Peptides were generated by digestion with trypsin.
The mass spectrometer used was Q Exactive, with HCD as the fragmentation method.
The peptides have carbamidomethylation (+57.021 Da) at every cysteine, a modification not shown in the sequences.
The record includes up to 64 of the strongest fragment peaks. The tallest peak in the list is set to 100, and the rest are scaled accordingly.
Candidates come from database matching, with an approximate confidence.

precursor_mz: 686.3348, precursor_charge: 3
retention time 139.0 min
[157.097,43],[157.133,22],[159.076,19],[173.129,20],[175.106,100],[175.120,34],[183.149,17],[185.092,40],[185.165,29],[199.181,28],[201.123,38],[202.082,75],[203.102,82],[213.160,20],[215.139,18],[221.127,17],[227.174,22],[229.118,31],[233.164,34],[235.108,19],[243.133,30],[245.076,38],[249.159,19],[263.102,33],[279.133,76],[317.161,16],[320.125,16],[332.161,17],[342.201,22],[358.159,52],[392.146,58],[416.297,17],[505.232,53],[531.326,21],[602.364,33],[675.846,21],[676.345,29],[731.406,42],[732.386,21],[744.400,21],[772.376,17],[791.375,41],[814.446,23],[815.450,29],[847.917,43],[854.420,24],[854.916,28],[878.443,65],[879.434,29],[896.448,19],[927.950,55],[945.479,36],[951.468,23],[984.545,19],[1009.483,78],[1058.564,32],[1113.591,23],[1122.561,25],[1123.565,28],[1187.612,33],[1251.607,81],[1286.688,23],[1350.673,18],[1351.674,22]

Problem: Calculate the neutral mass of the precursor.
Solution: The value is 2055.983 Da, the product of (m/z − 1.00728) and 3.

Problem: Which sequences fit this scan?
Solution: {"TTFDELVEIMM(+15.99)EADLKR": "98%"}

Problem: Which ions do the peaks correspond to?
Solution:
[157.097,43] ?,[157.133,22] ?,[159.076,19] ?,[173.129,20] ?,[175.106,100] a2,[175.120,34] y1,[183.149,17] ?,[185.092,40] b2-H2O,[185.165,29] ?,[199.181,28] ?,[201.123,38] ?,[202.082,75] ?,[203.102,82] b2,[213.160,20] ?,[215.139,18] ?,[221.127,17] ?,[227.174,22] ?,[229.118,31] ?,[233.164,34] ?,[235.108,19] ?,[243.133,30] ?,[245.076,38] ?,[249.159,19] ?,[263.102,33] ?,[279.133,76] ?,[317.161,16] ?,[320.125,16] ?,[332.161,17] b3-H2O,[342.201,22] int. ELV,[358.159,52] int. DEL,[392.146,58] int. FDE,[416.297,17] y3,[505.232,53] int. FDEL,[531.326,21] y4,[602.364,33] y5,[675.846,21] y11^2+,[676.345,29] y11^2+ isotope,[731.406,42] y6,[732.386,21] y12^2+,[744.400,21] ?,[772.376,17] ?,[791.375,41] ?,[814.446,23] y7-CH4SO,[815.450,29] ?,[847.917,43] ?,[854.420,24] y14^2+,[854.916,28] y14^2+ isotope,[878.443,65] y7,[879.434,29] ?,[896.448,19] ?,[927.950,55] y15^2+,[945.479,36] y8-CH4SO,[951.468,23] ?,[984.545,19] ?,[1009.483,78] y8,[1058.564,32] y9-CH4SO,[1113.591,23] ?,[1122.561,25] y9,[1123.565,28] y9 isotope,[1187.612,33] y10-CH4SO,[1251.607,81] y10,[1286.688,23] y11-CH4SO,[1350.673,18] y11,[1351.674,22] y11 isotope

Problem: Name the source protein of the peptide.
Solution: GDP-mannose 4,6-dehydratase (rfbD, O67175), residues 321 to 337.

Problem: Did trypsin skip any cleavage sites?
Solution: Uncut after K16; total 1.